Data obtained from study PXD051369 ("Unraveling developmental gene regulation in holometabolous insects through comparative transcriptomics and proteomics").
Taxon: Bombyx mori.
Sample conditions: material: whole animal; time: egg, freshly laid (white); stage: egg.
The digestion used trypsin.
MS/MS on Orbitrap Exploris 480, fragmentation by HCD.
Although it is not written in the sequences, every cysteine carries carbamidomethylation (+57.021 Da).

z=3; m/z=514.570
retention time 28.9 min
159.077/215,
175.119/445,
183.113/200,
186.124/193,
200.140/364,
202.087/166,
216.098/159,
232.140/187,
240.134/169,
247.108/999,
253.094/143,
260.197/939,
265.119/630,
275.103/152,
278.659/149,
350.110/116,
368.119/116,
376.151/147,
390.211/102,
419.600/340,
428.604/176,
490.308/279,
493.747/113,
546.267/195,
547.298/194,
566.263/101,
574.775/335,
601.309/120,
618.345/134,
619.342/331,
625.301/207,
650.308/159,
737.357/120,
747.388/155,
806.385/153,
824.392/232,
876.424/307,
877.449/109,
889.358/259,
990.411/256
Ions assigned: 260.20 (y2), 265.12 (a2), 574.78 (y10^2+), 876.42 (y7), 625.30 (y11^2+), 546.27 (y9^2+), 747.39 (y6), 275.10 (b2-H2O), 376.15 (b3-H2O), 618.35 (y5), 493.75 (y8-H2O^2+), 566.26 (y10-NH3^2+)
Rank 1: EYTGSQEEKDDLK
Conf.: 99%
Monoisotopic mass: 1540.6893 Da | Intensity explained: 35% | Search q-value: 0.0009 | Precursor neutral mass: 1540.688 Da | Stretches of unproven order: E1-Y2, S5-Q6, K9-D11, L12-K13